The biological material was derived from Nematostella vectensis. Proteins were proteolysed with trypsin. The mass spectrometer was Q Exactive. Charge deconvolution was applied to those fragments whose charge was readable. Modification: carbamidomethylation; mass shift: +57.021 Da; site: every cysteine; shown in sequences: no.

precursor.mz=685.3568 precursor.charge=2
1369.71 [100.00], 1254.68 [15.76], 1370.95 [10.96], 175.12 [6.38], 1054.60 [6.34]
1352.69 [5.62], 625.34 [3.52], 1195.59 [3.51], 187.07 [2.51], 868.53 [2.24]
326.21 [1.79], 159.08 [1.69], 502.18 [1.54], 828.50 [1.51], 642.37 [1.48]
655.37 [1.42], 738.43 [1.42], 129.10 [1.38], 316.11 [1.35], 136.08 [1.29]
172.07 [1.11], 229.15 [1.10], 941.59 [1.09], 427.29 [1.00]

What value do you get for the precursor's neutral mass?
Subtract 1.00728 from the m/z and multiply the result by 2: 1368.699 Da.

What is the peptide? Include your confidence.
DAEGEILPVRDR 99%

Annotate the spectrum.
a2 159.08, y1 175.12, b2 187.07, b3 316.11, b5 502.18, y5-NH3 625.34, y5 642.37, y6-NH3 738.43, y7 868.53, y9 1054.60, b11 1195.59, y11 1254.68, precursor 1369.71

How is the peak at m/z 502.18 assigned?
m/z 502.18 corresponds to b5, i.e. the first 5 residues (DAEGE), charge 1+.

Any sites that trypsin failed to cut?
Yes, 1: after R10.

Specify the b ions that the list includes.
b2, b3, b5 and b11.